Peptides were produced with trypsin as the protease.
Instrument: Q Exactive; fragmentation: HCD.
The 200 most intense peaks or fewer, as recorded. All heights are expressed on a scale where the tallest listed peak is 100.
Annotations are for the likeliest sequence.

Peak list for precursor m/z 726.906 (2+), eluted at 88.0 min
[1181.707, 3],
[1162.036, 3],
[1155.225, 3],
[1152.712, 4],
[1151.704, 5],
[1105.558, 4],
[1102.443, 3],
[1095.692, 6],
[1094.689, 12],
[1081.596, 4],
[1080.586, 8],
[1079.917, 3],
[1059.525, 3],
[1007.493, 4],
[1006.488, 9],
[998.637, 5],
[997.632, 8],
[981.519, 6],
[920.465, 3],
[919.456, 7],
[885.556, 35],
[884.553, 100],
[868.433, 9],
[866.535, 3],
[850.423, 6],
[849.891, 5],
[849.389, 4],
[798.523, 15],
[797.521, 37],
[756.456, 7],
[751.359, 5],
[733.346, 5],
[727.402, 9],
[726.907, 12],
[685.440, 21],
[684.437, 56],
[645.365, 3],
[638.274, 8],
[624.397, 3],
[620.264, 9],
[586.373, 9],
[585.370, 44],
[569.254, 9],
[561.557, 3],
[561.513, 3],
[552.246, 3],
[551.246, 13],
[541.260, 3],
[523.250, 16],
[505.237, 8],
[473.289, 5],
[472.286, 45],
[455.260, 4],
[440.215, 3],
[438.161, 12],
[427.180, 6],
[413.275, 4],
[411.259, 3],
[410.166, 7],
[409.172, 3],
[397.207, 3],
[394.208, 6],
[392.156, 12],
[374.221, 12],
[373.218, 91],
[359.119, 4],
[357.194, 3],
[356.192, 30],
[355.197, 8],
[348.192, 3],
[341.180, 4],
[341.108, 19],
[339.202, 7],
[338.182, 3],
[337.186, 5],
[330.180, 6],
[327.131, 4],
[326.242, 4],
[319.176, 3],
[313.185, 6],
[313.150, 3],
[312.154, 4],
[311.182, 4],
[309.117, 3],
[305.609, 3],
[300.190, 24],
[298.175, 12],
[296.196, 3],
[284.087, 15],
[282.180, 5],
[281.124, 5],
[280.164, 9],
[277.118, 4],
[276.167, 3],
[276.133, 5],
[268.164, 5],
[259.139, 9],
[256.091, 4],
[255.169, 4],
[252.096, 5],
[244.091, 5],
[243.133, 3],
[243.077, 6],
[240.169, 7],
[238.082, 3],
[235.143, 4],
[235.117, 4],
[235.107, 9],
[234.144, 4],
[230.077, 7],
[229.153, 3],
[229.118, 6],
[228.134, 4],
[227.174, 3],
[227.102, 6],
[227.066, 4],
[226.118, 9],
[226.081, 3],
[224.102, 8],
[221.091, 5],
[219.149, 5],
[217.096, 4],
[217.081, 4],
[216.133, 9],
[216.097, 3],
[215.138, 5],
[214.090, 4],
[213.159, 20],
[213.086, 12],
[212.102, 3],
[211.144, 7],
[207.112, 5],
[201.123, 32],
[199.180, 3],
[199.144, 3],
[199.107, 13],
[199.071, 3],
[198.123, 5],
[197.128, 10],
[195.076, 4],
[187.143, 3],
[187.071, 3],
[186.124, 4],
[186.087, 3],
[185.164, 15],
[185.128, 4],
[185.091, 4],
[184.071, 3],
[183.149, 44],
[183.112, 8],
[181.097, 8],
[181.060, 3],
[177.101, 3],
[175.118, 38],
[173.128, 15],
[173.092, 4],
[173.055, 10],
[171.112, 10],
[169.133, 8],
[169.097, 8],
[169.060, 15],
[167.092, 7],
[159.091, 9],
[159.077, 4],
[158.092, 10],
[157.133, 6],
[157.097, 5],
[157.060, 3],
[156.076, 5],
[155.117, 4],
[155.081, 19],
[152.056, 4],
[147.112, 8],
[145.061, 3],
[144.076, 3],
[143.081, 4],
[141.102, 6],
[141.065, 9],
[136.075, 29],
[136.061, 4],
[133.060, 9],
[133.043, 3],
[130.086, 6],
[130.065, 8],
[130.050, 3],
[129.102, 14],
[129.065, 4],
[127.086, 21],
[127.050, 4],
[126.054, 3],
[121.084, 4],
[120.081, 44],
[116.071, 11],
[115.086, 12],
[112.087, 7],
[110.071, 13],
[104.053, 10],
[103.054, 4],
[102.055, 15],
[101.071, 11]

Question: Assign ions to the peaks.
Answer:
* 884.553 = y8
* 373.218 = y3
* 684.437 = y6
* 472.286 = y4
* 585.370 = y5
* 183.149 = internal-PI-CO
* 175.118 = y1
* 797.521 = y7
* 885.556 = y8 13C
* 201.123 = internal-IS
* 356.192 = y3-NH3
* 300.190 = internal-SLV
* 127.086 = internal-GP-CO
* 685.440 = y6 13C
* 213.159 = internal-LV
* 341.108 = b4-H2O
* 155.081 = internal-GP
* 173.128 = internal-IS-CO
* 284.087 = b3-H2O
* 798.523 = y7 13C
* 169.060 = b2-H2O
* 185.164 = internal-LV-CO
* 102.055 = a1
* 551.246 = b6-H2O
* 199.107 = internal-PT
* 298.175 = internal-PIS
* 438.161 = b5-H2O
* 1094.689 = y10
* 726.907 = precursor²⁺
* 374.221 = y3 13C
* 173.055 = internal-GD
* 197.128 = internal-VP
* 158.092 = y1-NH3
* 171.112 = internal-PT-CO
* 259.139 = y2-NH3
* 868.433 = b9
* 727.402 = precursor²⁺ 13C
* 586.373 = y5 13C
* 280.164 = internal-PIS-H2O
* 569.254 = b6
* 997.632 = y9
* 183.112 = internal-IS-H2O
* 181.097 = internal-PT-H2O
* 169.133 = internal-VP-CO
* 638.274 = b7-H2O
* 1080.586 = b11
* 355.197 = internal-GPIS
* 211.144 = internal-PI
* 230.077 = internal-GDG
* 112.087 = imm(R-NH3)
* 1095.692 = y10 13C
* 981.519 = b10
* 850.423 = b9-H2O
* 473.289 = y4 13C
* 268.164 = internal-GPI
* 1151.704 = y11
* 282.180 = internal-SLV-H2O
* 998.637 = y9 13C
* 751.359 = b8-H2O
* 1081.596 = b11 13C
* 326.242 = internal-LVI
* 327.131 = internal-GDGP
* 455.260 = y4-NH3
* 413.275 = internal-ISLV
* 359.119 = b4
* 159.077 = a2
* 1152.712 = y11 13C
* 145.061 = internal-GD-CO
* 866.535 = y8-H2O
* 411.259 = internal-PISL
* 357.194 = y3-NH3 13C
* 276.167 = y2
* 541.260 = a6
* 187.071 = b2
* 552.246 = b6-H2O 13C

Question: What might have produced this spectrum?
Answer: EGDGPISLVIVPTR
Est. probability: 99%

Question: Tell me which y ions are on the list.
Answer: y1, y2, y3, y4, y5, y6, y7, y8, y9, y10 and y11.

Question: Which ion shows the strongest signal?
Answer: The signal at m/z 884.553 corresponds to y8, namely the last 8 residues (SLVIVPTR), charge 1+.

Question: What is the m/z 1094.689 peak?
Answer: Peak m/z 1094.689 -> y10: the last 10 residues (PISLVIVPTR), charge 1+.